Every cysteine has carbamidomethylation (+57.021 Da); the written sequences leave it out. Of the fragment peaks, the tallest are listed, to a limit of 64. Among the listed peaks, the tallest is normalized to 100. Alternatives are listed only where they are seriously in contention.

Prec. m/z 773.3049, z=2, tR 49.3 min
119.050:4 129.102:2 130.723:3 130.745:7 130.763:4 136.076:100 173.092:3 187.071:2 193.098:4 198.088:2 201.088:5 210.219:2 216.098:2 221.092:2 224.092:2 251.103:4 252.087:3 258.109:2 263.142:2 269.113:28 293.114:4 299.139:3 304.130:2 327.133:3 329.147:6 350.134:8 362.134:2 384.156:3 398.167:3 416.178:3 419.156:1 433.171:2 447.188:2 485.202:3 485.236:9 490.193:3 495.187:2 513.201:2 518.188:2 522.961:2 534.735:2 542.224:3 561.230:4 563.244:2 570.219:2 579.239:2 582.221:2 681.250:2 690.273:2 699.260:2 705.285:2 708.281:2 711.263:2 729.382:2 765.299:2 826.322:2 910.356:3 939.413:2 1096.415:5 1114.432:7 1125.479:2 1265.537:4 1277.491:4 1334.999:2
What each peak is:
269.11,y2
201.09,b2
329.15,b3
416.18,b4
579.24,b5
708.28,b6
765.30,b7
1114.43,b10
1277.49,b11
251.10,y2-H2O
398.17,b4-H2O
561.23,b5-H2O
690.27,b6-H2O
910.36,b8-H2O
1096.42,b10-H2O
173.09,a2
187.07,int EG
193.10,int GY-CO
198.09,int QS-H2O
216.10,int QS
221.09,int GY
258.11,int EQ
293.11,int YE
299.14,int YY-CO
327.13,int YY
350.13,int YEG
384.16,int GYY
513.20,int YEGY
136.08,imm. Y
Interpretation: AEQSYEGYEGYYS
Conf.: almost certain, 99%
Monoisotopic mass: 1544.5943 Da
Intensity explained: 71%
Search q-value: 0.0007
Precursor neutral mass: 1544.595 Da
Stretches of unproven order: A1-E2, Y8-G10, Y12-S13

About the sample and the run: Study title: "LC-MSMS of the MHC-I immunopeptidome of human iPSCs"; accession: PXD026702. The sample is from Homo sapiens. Sample conditions: strain: Fibro-iPSC; material: cells; treatment: untreated; extract: MHC class I immunoprecipitation (W6/32). Take into account that no protease digestion was applied to these peptides. MS instrument: Q Exactive HF.